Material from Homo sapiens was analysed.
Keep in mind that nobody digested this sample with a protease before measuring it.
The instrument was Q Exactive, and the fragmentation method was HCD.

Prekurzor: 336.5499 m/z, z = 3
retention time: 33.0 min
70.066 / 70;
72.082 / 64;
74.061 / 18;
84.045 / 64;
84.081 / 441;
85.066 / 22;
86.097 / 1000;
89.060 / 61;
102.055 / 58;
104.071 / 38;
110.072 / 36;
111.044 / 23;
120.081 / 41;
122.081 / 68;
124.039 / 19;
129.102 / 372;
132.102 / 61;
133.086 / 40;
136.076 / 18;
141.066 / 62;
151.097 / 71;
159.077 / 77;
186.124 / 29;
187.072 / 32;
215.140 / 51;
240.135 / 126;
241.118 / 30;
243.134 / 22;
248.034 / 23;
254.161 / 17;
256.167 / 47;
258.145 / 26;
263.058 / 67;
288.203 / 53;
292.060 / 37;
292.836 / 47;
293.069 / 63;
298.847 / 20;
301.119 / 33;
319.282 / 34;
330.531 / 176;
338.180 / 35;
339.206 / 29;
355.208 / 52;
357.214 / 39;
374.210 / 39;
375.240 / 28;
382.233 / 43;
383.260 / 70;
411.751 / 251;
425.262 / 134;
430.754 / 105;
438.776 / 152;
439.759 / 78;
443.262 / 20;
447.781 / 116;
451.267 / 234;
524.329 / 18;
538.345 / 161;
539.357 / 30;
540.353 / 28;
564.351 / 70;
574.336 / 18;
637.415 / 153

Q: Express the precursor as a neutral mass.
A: Multiplying (m/z − 1.00728) by 3 gives a neutral mass of 1006.628 Da.

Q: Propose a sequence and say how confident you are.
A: {"IEKVIHRL": 0.98}

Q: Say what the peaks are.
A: 72.082 (imm. V), 84.045 (imm. E-H2O), 84.081 (imm. K-NH3), 86.097 (imm. L/I), 102.055 (imm. E), 110.072 (imm. H), 132.102 (y1), 215.140 (a2), 243.134 (b2), 288.203 (y2), 339.206 (int. EKV-H2O), 357.214 (int. EKV), 383.260 (y6^2), 425.262 (y3), 438.776 (b7^2), 447.781 (y7^2), 538.345 (y4), 637.415 (y5)

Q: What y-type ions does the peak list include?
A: y1, y2, y3, y4, y5, y6 and y7.

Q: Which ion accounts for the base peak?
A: You are looking at imm. L/I at m/z 86.097, which corresponds to the immonium ion of leucine or isoleucine.

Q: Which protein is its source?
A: DNA replication licensing factor MCM6 (MCM6, Q14566), residues 773 to 780.

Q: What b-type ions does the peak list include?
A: b2 and b7.